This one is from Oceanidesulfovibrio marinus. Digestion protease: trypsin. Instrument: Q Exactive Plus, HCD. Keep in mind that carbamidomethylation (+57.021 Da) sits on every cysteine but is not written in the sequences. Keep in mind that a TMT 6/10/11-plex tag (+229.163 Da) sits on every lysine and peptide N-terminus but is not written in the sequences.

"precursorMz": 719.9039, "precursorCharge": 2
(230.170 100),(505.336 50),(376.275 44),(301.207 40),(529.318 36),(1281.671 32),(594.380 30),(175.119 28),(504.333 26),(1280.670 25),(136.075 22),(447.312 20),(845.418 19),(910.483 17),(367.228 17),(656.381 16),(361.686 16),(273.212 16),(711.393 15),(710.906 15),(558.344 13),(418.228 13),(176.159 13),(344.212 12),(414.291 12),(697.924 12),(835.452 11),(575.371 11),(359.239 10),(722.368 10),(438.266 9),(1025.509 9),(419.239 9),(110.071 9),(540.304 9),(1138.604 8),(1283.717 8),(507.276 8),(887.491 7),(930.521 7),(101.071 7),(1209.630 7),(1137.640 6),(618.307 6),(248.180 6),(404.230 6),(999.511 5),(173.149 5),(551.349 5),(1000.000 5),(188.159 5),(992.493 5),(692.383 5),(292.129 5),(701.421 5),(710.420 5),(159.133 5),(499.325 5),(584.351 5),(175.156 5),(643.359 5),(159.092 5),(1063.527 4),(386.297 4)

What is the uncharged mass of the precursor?
With 1.00728 as the proton mass, (m/z − 1.00728) × 2 = 1437.793 Da.

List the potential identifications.
AIDNSDFAK
Conf.: confident

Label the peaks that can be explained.
y1 at 376.275; y2 at 447.312; y3 at 594.380; y6 at 910.483; y7 at 1025.509; b1 at 301.207; b2 at 414.291; b3 at 529.318; b4 at 643.359; b6 at 845.418; b7 at 992.493; b8 at 1063.527; y4-NH3 at 692.383; a1 at 273.212; a2 at 386.297; precursor-NH3^2+ at 711.393; intact tag at 230.170

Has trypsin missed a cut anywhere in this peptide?
Zero missed sites.

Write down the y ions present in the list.
y1, y2, y3, y6 and y7.

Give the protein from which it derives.
Universal stress protein (DQK91_02470, A0A6P1ZNJ7), residues 6 to 14.